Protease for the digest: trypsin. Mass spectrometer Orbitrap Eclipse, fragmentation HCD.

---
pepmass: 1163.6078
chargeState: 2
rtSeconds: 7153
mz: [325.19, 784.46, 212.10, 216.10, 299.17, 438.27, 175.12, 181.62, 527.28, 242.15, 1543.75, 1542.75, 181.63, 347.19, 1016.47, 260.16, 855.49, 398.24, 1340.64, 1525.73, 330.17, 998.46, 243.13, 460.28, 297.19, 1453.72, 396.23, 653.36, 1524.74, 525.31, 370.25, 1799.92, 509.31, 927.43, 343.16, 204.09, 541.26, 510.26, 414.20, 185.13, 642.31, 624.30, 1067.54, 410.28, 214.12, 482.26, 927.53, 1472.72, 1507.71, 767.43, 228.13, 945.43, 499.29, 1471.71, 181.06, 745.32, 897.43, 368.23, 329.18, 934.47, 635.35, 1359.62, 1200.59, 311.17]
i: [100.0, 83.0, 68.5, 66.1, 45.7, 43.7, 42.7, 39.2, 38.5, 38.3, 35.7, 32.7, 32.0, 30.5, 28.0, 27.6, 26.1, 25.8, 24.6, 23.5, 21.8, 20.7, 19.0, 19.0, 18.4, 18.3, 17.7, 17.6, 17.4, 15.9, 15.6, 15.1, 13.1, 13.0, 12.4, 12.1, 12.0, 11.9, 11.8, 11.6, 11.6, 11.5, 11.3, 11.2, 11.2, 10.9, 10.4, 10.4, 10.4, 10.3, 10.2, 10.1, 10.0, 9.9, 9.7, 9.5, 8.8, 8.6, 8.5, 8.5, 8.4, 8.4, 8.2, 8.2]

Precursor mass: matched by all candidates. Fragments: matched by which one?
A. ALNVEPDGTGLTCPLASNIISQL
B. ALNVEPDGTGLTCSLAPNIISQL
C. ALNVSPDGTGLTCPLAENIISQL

B, that is, ALNVEPDGTGLTCSLAPNIISQL.

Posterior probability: 0.99
Assigned peaks: 260.16: y(2) +QL, 347.19: y(3) +S, 460.28: y(4) +I, 784.46: y(7) +PNI, 855.49: y(8) +A, 1799.92: y(18), 185.13: b(2) +AL, 299.17: b(3) +N, 398.24: b(4) +V, 527.28: b(5) +E, 897.43: b(9), 1067.54: b(11) +GL, 1471.71: b(15), 1542.75: b(16) +A, 242.15: y(2)-H2O, 243.13: y(2)-NH3, 329.18: y(3)-H2O, 330.17: y(3)-NH3, 767.43: y(7)-NH3, 510.26: b(5)-NH3, 1524.74: b(16)-H2O, 1525.73: b(16)-NH3, 370.25: a(4), 499.29: a(5), 216.10: internal GTG, 325.19: internal PNI, 343.16: internal NVE, 396.23: internal LAPN, 438.27: internal PNII, 525.31: internal PNIIS, 541.26: internal PDGTGL, 653.36: internal PNIISQ, 1472.72: b(15) 13C, 1543.75: b(16) 13C